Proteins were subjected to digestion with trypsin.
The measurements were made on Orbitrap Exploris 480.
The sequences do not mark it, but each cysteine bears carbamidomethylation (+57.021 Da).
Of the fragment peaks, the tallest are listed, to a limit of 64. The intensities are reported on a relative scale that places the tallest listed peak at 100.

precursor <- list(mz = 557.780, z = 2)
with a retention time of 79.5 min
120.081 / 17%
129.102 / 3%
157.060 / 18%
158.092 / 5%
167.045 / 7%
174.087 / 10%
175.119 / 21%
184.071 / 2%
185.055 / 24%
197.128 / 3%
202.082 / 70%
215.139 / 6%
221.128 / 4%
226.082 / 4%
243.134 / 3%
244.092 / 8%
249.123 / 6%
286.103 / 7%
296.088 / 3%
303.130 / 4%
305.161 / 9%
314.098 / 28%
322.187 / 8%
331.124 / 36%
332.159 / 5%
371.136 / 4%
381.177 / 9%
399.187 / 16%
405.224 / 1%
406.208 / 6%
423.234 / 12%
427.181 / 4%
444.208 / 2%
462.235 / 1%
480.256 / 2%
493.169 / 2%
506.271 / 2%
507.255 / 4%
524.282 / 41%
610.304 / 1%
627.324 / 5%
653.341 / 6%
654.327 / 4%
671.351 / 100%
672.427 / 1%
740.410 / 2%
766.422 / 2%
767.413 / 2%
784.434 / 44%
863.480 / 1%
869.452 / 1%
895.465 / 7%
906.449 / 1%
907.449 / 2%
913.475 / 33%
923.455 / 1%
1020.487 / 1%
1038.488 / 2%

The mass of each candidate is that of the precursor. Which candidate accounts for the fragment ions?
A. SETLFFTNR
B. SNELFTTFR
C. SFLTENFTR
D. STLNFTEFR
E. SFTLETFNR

(B)

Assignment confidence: 99%
Peak assignments: 671.351 (y5) | 202.082 (b2) | 784.434 (y6) | 524.282 (y4) | 331.124 (b3) | 913.475 (y7) | 314.098 (b3-NH3) | 185.055 (b2-NH3) | 175.119 (y1) | 120.081 (imm(F)) | 423.234 (y3) | 174.087 (a2) | 305.161 (y2-NH3) | 322.187 (y2) | 244.092 (int NE) | 895.465 (y7-H2O) | 249.123 (int FT) | 653.341 (y5-H2O) | 215.139 (int EL-CO) | 406.208 (y3-NH3) | 158.092 (y1-NH3) | 654.327 (y5-NH3) | 226.082 (int NE-H2O) | 303.130 (a3) | 507.255 (y4-NH3) | 221.128 (int FT-CO) | 427.181 (b4-NH3) | 243.134 (int EL) | 184.071 (b2-H2O) | 506.271 (y4-H2O) | 767.413 (y6-NH3) | 444.208 (b4) | 766.422 (y6-H2O) | 405.224 (y3-H2O)